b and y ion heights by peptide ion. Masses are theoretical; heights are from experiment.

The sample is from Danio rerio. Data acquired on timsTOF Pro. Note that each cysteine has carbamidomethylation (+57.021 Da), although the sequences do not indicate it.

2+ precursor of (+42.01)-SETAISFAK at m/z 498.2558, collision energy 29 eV
218.150 (I=7) = y2+
259.092 (I=19) = b2+
360.140 (I=15) = b3+
365.218 (I=26) = y3+
431.177 (I=27) = b4+
452.250 (I=67) = y4+
565.334 (I=85) = y5+
631.293 (I=9) = b6+
636.372 (I=100) = y6+
737.419 (I=45) = y7+
866.462 (I=8) = y8+

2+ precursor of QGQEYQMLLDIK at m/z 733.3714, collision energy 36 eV
260.197 (I=71) = y2+
314.146 (I=79) = b3+
375.224 (I=100) = y3+
443.188 (I=32) = b4+
488.308 (I=48) = y4+
601.392 (I=58) = y5+
606.252 (I=69) = b5+
732.432 (I=33) = y6+
734.310 (I=8) = b6+
860.491 (I=29) = y7+
865.351 (I=18) = b7+
1023.554 (I=31) = y8+
1152.597 (I=8) = y9+

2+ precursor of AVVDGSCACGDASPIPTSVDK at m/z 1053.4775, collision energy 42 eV
262.140 (I=15) = y2+
361.208 (I=11) = y3+
385.208 (I=26) = b4+
442.230 (I=27) = b5+
448.240 (I=80) = y4+
529.262 (I=59) = b6+
549.288 (I=38) = y5+
646.341 (I=100) = y6+
689.292 (I=15) = b7+
759.425 (I=11) = y7+
760.329 (I=24) = b8+
856.477 (I=39) = y8+
920.360 (I=48) = b9+
943.509 (I=49) = y9+
977.382 (I=38) = b10+
1014.547 (I=72) = y10+
1092.408 (I=13) = b11+
1129.573 (I=13) = y11+
1163.446 (I=44) = b12+
1186.595 (I=45) = y12+
1346.626 (I=32) = y13+

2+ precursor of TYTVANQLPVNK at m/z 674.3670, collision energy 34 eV
261.156 (I=21) = y2+
265.118 (I=52) = b2+
360.224 (I=21) = y3+
366.166 (I=44) = b3+
457.277 (I=100) = y4+
465.234 (I=13) = b4+
536.271 (I=21) = b5+
570.361 (I=8) = y5+
650.314 (I=9) = b6+
698.420 (I=21) = y6+
778.373 (I=18) = b7+
812.462 (I=9) = y7+
883.500 (I=4) = y8+
891.457 (I=4) = b8+
982.568 (I=16) = y9+
1083.616 (I=23) = y10+
1087.578 (I=10) = b10+

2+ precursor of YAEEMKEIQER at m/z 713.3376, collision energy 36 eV
235.108 (I=18) = b2+
304.162 (I=16) = y2+
364.150 (I=54) = b3+
432.220 (I=40) = y3+
493.193 (I=41) = b4+
545.304 (I=55) = y4+
624.233 (I=20) = b5+
674.347 (I=100) = y5+
752.328 (I=8) = b6+
802.442 (I=82) = y6+
881.371 (I=10) = b7+
933.482 (I=29) = y7+
994.455 (I=7) = b8+
1062.525 (I=13) = y8+
1122.514 (I=13) = b9+
1191.567 (I=3) = y9+
1251.556 (I=8) = b10+
1262.604 (I=9) = y10+

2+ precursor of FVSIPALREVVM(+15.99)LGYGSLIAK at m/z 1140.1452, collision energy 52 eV
331.234 (I=21) = y3+
334.176 (I=69) = b3+
444.318 (I=90) = y4+
447.260 (I=44) = b4+
531.350 (I=17) = y5+
588.372 (I=71) = y6+
615.350 (I=87) = b6+
751.435 (I=35) = y7+
808.456 (I=46) = y8+
884.535 (I=40) = b8+
1068.576 (I=100) = y10+
1112.646 (I=19) = b10+
1167.644 (I=17) = y11+
1211.715 (I=17) = b11+
1395.755 (I=29) = y13+
1471.834 (I=21) = b13+
1551.856 (I=17) = y14+

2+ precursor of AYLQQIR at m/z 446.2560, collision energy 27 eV
235.108 (I=14) = b2+
288.203 (I=11) = y2+
416.262 (I=40) = y3+
476.250 (I=13) = b4+
544.320 (I=92) = y4+
604.309 (I=17) = b5+
657.404 (I=100) = y5+
820.468 (I=15) = y6+

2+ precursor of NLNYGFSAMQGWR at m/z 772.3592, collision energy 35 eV
228.134 (I=35) = b2+
342.177 (I=43) = b3+
361.198 (I=22) = y2+
418.220 (I=100) = y3+
505.241 (I=27) = b4+
546.278 (I=60) = y4+
562.262 (I=27) = b5+
677.319 (I=38) = y5+
709.330 (I=29) = b6+
748.356 (I=15) = y6+
835.388 (I=50) = y7+
982.456 (I=26) = y8+
1039.478 (I=68) = y9+
1202.541 (I=17) = y10+
1316.584 (I=19) = y11+

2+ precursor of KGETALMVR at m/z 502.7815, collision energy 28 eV
274.187 (I=27) = y2+
315.166 (I=33) = b3+
405.228 (I=31) = y3+
416.214 (I=27) = b4+
487.251 (I=52) = b5+
518.312 (I=27) = y4+
589.349 (I=33) = y5+
600.335 (I=17) = b6+
690.397 (I=51) = y6+
731.376 (I=17) = b7+
819.439 (I=34) = y7+
830.444 (I=23) = b8+
876.461 (I=100) = y8+

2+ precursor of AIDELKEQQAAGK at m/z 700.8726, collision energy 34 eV
204.134 (I=26) = y2+
275.171 (I=56) = y3+
300.155 (I=96) = b3+
346.208 (I=100) = y4+
429.198 (I=82) = b4+
474.267 (I=22) = y5+
542.282 (I=52) = b5+
602.326 (I=52) = y6+
670.377 (I=26) = b6+
731.368 (I=47) = y7+
799.420 (I=54) = b7+
859.463 (I=71) = y8+
927.478 (I=20) = b8+
972.547 (I=11) = y9+
1055.537 (I=26) = b9+
1101.590 (I=45) = y10+
1126.574 (I=11) = b10+
1197.611 (I=39) = b11+
1216.617 (I=21) = y11+
1254.632 (I=21) = b12+

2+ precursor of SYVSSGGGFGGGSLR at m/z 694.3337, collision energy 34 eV
251.103 (I=100) = b2+
350.171 (I=76) = b3+
432.257 (I=68) = y4+
437.203 (I=18) = b4+
489.278 (I=85) = y5+
546.299 (I=58) = y6+
693.368 (I=32) = y7+
695.299 (I=75) = b8+
750.389 (I=17) = y8+
807.411 (I=12) = y9+
842.368 (I=36) = b9+
864.432 (I=81) = y10+
951.464 (I=31) = y11+
1038.496 (I=51) = y12+
1137.565 (I=12) = y13+

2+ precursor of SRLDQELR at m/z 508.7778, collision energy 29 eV
244.140 (I=6) = b2+
288.203 (I=71) = y2+
357.224 (I=11) = b3+
417.246 (I=19) = y3+
472.251 (I=100) = b4+
545.304 (I=59) = y4+
600.310 (I=45) = b5+
660.331 (I=44) = y5+
729.353 (I=36) = b6+
773.415 (I=21) = y6+
842.437 (I=13) = b7+

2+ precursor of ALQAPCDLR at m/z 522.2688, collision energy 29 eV
288.203 (I=57) = y2+
313.187 (I=43) = b3+
384.224 (I=39) = b4+
403.230 (I=35) = y3+
563.261 (I=23) = y4+
660.313 (I=80) = y5+
731.350 (I=100) = y6+
859.409 (I=40) = y7+

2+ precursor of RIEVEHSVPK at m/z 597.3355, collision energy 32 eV
244.166 (I=32) = y2+
343.234 (I=57) = y3+
399.235 (I=43) = b3+
430.266 (I=21) = y4+
498.303 (I=45) = b4+
567.325 (I=41) = y5+
627.346 (I=100) = b5+
696.367 (I=12) = y6+
764.405 (I=38) = b6+
795.436 (I=22) = y7+
851.437 (I=40) = b7+
950.505 (I=66) = b8+